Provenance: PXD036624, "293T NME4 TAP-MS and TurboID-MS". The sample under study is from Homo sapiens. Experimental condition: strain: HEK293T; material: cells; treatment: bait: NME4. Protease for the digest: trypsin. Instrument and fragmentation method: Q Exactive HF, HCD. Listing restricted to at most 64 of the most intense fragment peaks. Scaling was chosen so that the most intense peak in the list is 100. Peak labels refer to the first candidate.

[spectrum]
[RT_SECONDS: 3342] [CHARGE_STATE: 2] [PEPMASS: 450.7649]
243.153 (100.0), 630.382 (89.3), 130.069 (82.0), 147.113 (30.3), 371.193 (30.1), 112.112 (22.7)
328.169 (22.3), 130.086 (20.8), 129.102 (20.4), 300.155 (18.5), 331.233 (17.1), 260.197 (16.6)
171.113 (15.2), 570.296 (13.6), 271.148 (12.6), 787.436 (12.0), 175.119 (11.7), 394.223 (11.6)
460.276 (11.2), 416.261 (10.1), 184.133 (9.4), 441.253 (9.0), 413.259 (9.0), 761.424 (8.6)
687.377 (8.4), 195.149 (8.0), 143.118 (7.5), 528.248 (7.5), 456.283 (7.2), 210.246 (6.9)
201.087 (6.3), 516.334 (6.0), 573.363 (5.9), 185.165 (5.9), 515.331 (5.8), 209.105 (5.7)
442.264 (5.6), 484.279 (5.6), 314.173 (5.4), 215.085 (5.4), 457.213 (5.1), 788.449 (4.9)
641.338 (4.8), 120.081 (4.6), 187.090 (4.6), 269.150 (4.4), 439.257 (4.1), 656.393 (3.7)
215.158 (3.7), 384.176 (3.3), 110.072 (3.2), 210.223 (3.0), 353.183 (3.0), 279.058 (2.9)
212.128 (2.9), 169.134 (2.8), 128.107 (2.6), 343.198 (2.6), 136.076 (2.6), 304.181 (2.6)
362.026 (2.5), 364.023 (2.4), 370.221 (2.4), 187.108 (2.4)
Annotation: 147.113 = y1 +K | 260.197 = y2 +L | 331.233 = y3 +A | 656.393 = y6 +IDP | 787.436 = y7 +M | 394.223 = y7 2+ | 570.296 = b5 | 641.338 = b6 +A | 129.102 = y1-H2O | 130.086 = y1-NH3
Proposed sequence: LMIDPALK
Assignment confidence: good
Modified residues: none
Precursor error: +0.2 ppm
Explained intensity: 19%
Cleavages seen: 5 of 7
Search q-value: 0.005
Organism: Homo sapiens
Measured neutral mass: 899.515 Da
Order not shown by the fragments: I3-P5